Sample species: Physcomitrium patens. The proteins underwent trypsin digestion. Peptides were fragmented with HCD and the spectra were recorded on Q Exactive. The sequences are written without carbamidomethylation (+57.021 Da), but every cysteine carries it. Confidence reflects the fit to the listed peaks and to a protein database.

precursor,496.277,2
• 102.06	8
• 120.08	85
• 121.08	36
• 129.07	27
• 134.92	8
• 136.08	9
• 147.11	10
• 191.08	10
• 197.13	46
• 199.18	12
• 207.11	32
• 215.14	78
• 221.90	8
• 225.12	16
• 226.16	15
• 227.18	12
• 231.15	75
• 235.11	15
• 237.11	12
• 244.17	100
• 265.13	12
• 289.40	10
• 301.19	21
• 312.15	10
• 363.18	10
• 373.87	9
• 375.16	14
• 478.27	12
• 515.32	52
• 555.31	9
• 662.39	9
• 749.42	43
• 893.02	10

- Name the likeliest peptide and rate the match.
  EISFSALPK
Certainty: 99%

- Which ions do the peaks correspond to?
  147.11: y1, 244.17: y2, 515.32: y5, 662.39: y6, 749.42: y7, 226.16: y2-H2O, 225.12: b2-H2O, 312.15: b3-H2O, 102.06: a1, 215.14: a2, 207.11: int. SF-CO, 235.11: int. SF, 120.08: imm(F)